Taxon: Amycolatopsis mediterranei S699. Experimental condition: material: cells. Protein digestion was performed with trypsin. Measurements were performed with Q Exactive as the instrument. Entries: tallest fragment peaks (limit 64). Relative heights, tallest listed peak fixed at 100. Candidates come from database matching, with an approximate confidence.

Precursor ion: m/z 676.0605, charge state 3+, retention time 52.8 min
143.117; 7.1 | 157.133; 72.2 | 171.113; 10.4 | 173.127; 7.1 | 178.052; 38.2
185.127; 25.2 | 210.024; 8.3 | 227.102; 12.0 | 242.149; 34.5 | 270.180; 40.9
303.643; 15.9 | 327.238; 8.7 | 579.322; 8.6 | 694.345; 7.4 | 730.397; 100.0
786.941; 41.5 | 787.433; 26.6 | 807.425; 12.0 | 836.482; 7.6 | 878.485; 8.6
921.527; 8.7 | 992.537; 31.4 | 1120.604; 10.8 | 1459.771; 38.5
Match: AIGLVLPELQGKLDGYALR 99%
Mods: none
Molecular formula: C93H156N24O26
Share of listed intensity explained: 81%
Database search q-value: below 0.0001
From protein: Glyceraldehyde-3-phosphate dehydrogenase (RAM_14220, A0A9R0NVE4)
Residues: 215-233
Organism: Amycolatopsis mediterranei
Observed mass: 2025.160 Da
Stretches of unproven order: A1-I2, P7-L9, G11-K12, G15-R19
Ion assignments:
579.32 → y5
694.35 → y6
807.43 → y7
992.54 → y9
1120.60 → y10
1459.77 → y13
730.40 → y13^2
786.94 → y14^2
836.48 → y15^2
921.53 → y17^2
185.13 → b2
242.15 → b3
157.13 → a2
143.12 → internal IG-CO
171.11 → internal IG
227.10 → internal PE
270.18 → internal GLV